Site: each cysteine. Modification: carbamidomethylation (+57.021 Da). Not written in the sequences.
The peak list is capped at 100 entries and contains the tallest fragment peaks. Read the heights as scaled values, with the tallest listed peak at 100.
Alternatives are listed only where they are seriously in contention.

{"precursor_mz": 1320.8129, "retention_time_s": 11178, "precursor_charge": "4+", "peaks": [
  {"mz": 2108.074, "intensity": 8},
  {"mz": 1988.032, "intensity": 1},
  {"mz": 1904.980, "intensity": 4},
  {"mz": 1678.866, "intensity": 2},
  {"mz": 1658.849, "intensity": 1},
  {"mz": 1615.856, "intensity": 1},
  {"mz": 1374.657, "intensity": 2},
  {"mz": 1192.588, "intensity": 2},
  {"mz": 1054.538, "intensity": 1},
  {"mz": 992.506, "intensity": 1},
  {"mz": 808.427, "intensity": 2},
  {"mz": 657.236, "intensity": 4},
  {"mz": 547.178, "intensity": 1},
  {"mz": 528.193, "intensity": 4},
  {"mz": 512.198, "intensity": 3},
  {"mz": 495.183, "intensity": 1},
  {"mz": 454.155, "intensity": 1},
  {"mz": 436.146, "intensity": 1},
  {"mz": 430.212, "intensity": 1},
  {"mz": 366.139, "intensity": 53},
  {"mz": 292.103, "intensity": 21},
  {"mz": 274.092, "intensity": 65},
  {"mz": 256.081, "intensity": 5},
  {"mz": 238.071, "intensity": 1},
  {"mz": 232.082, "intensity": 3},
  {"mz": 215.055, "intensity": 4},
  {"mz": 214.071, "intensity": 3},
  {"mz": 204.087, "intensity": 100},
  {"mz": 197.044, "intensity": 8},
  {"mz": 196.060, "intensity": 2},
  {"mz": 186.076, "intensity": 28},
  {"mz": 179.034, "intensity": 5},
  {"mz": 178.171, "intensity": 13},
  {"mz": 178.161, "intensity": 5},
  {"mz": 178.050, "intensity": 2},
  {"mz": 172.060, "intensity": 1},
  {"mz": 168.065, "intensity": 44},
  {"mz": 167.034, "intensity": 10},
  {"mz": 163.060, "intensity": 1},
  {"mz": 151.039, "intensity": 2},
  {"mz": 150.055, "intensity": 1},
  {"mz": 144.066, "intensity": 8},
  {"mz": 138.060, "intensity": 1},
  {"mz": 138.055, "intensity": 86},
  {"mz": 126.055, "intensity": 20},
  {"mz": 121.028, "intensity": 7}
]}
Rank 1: none found
Measured neutral mass: 5279.222 Da

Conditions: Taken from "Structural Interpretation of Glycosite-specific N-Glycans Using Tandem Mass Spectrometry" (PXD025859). Conditions of this sample: organism: Mus musculus; material: brain; treatment: untreated; extract: C18 desalting, MAX then HILIC glycopeptide enrichment. Proteins were subjected to digestion with trypsin. Data were collected with HCD fragmentation on Orbitrap Fusion Lumos.